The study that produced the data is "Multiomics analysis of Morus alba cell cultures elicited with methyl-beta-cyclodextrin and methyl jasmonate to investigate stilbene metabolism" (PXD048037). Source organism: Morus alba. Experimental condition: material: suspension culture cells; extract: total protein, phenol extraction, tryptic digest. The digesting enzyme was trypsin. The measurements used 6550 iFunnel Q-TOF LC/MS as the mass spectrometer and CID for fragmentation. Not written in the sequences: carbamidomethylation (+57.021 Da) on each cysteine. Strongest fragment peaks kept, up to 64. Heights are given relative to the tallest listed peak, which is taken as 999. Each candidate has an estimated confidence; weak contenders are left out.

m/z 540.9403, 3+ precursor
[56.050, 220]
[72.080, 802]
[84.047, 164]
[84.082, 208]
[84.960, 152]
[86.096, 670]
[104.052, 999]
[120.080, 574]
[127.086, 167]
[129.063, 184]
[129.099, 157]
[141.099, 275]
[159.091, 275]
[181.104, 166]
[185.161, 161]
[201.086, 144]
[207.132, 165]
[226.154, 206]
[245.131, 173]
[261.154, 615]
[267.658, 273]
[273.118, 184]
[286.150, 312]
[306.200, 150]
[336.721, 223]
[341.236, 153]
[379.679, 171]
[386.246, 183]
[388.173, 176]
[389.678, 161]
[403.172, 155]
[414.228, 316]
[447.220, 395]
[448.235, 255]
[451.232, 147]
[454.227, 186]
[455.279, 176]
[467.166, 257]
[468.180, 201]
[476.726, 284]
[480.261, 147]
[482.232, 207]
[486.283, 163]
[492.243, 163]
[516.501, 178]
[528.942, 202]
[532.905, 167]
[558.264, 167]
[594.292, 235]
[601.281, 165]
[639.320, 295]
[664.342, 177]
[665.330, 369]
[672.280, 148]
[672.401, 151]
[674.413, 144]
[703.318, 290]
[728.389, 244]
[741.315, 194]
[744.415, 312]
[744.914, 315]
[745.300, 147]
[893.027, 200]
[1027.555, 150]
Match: VVWNSAVAEAFGEGGK 90%
PTMs: none
Calculated monoisotopic mass: 1619.7944 Da
Error: +2.9 ppm
Intensity explained: 28%
Cleavages seen: 4 of 15
Measured neutral mass: 1619.799 Da
Order taken from the database: V1-E9, G12-E13, G14-K16
Peaks accounted for: 72.080: V immonium; 84.082: K-NH3 immonium; 120.080: F immonium; 159.091: W immonium; 261.154: y3+; 273.118: int(NSA); 447.220: y5+; 482.232: b4-NH3+; 594.292: y6+; 639.320: b6-H2O+; 665.330: y7+; 703.318: y14-NH3++